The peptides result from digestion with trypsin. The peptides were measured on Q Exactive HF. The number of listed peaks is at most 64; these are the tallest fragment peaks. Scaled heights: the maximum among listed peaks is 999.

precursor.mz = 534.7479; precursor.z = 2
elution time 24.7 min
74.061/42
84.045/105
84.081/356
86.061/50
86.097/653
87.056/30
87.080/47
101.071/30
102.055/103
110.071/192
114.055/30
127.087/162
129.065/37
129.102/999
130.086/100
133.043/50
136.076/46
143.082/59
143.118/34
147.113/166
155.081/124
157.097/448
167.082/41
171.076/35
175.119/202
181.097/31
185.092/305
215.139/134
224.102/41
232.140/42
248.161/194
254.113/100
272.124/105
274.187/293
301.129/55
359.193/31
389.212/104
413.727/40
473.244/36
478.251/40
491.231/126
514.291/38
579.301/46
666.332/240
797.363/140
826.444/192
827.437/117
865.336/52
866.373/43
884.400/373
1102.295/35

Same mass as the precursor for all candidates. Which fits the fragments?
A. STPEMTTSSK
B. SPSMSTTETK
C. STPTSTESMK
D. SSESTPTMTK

Best fit: B

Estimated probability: 0.99
Annotated peaks: imm. T at 74.061, imm. E-H2O at 84.045, imm. K-NH3 at 84.081, imm. E at 102.055, y1-H2O at 129.102, y1-NH3 at 130.086, y1 at 147.113, a2 at 157.097, b2-H2O at 167.082, b2 at 185.092, y2 at 248.161, b3-H2O at 254.113, b3 at 272.124, y3-H2O at 359.193, y4 at 478.251, y9(2+) at 491.231, y5 at 579.301, y6 at 666.332, y7 at 797.363, y8 at 884.400